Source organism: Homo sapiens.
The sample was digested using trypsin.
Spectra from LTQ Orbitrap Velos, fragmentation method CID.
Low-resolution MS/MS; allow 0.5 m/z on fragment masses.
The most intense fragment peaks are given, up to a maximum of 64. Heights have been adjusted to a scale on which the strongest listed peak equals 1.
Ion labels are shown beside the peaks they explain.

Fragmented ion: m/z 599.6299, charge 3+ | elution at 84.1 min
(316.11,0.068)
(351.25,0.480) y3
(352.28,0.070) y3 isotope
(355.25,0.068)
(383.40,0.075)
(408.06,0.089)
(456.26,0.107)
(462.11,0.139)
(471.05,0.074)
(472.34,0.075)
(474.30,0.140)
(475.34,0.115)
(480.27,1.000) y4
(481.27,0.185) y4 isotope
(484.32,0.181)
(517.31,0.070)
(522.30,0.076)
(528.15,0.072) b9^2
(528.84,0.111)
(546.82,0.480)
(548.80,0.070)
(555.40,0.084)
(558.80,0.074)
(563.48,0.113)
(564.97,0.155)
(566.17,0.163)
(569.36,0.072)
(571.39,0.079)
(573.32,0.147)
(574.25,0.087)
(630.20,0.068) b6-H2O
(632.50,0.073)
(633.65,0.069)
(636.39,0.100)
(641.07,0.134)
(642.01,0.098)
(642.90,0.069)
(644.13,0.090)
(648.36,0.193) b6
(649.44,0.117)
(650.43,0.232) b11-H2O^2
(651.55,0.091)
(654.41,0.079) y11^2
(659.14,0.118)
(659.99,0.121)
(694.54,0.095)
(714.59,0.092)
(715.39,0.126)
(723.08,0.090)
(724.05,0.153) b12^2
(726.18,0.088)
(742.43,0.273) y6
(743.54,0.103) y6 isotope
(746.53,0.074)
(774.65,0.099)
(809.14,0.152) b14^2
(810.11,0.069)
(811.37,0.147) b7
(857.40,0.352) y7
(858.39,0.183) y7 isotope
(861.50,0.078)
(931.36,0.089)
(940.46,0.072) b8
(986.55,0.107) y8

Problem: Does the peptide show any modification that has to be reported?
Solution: Yes, modified as follows: a SILAC label on K2 and a heavy SILAC label on R15.

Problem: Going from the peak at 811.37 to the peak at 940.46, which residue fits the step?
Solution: Gap: 129.09 | Match: glutamate (E) | Residue mass: 129.04

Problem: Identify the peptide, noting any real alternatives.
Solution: NK(+4.03)DQGTYEDYVEGLR(+6.02), firm

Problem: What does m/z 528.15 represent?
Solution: m/z 528.15, ion b9^2, the first 9 residues (NKDQGTYED), charge 2+.

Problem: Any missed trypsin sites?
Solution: It has none.

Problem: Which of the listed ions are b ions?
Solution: b6, b7, b8, b9, b12 and b14.

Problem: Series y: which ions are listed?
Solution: y3, y4, y6, y7, y8 and y11.